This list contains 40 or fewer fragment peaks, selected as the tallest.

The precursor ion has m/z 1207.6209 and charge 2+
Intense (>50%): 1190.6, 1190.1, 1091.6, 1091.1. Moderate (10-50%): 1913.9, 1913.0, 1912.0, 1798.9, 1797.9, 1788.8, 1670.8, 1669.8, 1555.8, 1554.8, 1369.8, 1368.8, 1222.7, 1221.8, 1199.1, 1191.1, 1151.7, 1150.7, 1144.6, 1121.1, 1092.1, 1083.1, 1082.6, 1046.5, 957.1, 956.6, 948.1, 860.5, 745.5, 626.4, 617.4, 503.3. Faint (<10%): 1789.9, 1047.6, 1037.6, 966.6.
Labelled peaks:
- y(5), 503.3
- y(6), 617.4
- b(5), 626.4
- y(7), 745.5
- y(8), 860.5
- b(18)^2+, 956.6
- b(9), 966.6
- b(10), 1037.6
- y(10), 1046.5
- y(10) iso1, 1047.6
- b(21)^2+, 1091.1
- b(11), 1150.7
- b(11) iso1, 1151.7
- b(12), 1221.8
- b(12) iso1, 1222.7
- b(13), 1368.8
- b(13) iso1, 1369.8
- b(15), 1554.8
- b(16), 1669.8
- b(16) iso1, 1670.8
- y(18), 1788.8
- y(18) iso1, 1789.9
- b(17), 1797.9
- b(17) iso1, 1798.9
- b(18), 1912.0
- b(18) iso1, 1913.0
Best candidate: RIINEPTAAALAFGEDKNPGDSK (99%)
Modified residues: none
Elemental formula: C104H168N30O36
Precursor error: +1.4 ppm
Share of listed intensity explained: 51%
Protein: Chaperone protein DnaK (dnaK, A0A1E7YMD0)
Protein positions: 167-189
Neutral mass: 2413.227 Da
Residues the ladder does not order: R1-E5, P6-A9, G14-E15, P19-D21, S22-K23

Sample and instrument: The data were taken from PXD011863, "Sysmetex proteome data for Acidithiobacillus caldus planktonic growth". The sample comes from Acidithiobacillus caldus. Sample conditions: material: planktonic cells. Digestion protease: trypsin. Mass spectrometer: LTQ Orbitrap Elite. Low-resolution MS/MS; allow 0.5 m/z on fragment masses.